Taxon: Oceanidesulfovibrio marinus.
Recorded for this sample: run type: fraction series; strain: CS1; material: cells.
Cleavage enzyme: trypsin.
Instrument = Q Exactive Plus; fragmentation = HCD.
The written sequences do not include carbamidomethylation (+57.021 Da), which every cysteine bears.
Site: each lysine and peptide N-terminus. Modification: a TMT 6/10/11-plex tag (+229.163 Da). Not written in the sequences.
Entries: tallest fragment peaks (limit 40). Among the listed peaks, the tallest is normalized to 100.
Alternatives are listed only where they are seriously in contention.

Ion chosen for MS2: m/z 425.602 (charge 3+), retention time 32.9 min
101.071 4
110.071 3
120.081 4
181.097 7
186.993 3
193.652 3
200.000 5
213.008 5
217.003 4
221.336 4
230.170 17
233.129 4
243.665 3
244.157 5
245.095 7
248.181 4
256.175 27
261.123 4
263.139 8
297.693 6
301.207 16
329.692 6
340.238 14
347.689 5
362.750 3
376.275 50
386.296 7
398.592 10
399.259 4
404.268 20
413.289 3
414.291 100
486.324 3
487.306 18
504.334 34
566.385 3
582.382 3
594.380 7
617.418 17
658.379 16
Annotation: 376.275: y1 +K; 504.334: y2 +Q; 617.418: y3 +L; 301.207: b1 +A; 414.291: b2 +I; 658.379: b4 +PM[Oxidation]; 486.324: y2-18; 487.306: y2-17; 244.157: y2-17^2+; 594.380: b4-64; 386.296: a2; 404.268: p-64^3+; 245.095: int PM[Oxidation]; 101.071: Q immonium; 230.170: tag ion
Match: AIPM[Oxidation]LQK (99%)
Molecular formula: C52[13C]8H105N11[15N]2O14S | Explained intensity: 69% | Protein: Glycine betaine/L-proline ABC transporter ATP-binding protein (DQK91_00750, A0A6P1ZPP9) | Position in protein: 20-26 | Species: Oceanidesulfovibrio marinus | Order not shown by the fragments: P3-M4